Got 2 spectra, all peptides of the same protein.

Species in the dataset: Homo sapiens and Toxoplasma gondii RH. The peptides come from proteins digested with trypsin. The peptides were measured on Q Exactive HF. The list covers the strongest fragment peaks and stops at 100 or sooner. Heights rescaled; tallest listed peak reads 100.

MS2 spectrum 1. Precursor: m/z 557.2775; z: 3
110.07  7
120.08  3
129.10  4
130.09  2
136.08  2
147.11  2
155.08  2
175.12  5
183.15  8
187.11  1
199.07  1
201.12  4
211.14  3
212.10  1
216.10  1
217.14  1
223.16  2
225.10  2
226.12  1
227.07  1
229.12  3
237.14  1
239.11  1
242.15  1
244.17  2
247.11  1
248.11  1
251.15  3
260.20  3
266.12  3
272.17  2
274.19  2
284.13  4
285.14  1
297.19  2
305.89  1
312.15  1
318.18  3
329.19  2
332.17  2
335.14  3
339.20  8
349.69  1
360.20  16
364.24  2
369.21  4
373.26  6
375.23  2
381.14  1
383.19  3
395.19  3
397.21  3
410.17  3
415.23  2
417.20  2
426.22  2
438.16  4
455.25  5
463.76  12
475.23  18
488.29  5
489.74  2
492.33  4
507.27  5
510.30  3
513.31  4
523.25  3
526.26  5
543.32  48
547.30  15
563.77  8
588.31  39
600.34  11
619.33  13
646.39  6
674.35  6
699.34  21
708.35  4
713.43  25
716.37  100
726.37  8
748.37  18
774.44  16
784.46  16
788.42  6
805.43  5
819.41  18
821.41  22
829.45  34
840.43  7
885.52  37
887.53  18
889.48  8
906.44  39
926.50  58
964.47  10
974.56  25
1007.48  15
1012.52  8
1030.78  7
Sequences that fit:
1. AGHIFHTSAEMDVVR: 99%
Ion assignments: {"y1": 175.12, "y2": 274.19, "y3": 373.26, "y4": 488.29, "y5": 619.33, "y6": 748.37, "y7": 819.41, "y8": 906.44, "y9": 1007.48, "b3": 266.12, "b6^2": 332.17, "b8^2": 426.22, "b10^2": 526.26, "y10-18^2": 563.77, "b3-18": 248.11, "b8-18^2": 417.20, "H immonium": 110.07, "F immonium": 120.08}

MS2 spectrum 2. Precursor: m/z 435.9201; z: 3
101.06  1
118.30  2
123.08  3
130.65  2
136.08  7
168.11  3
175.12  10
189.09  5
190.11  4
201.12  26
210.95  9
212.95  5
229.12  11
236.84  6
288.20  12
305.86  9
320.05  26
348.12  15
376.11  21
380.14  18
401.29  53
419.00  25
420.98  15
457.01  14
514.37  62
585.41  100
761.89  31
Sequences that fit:
1. DITDYLALLLR: 99%
Ion assignments: {"y1": 175.12, "y2": 288.20, "y3": 401.29, "y4": 514.37, "y5": 585.41, "b2": 229.12, "a2": 201.12, "int. TDY": 380.14, "Y immonium": 136.08}

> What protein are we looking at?
Actin, putative (BN1205_003160, B9PQT4, Toxoplasma gondii).

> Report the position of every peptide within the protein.
DITDYLALLLR (192-202), AGHIFHTSAEMDVVR (204-218).

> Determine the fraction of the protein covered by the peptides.
Covered: 26 of 383 residues = 7%.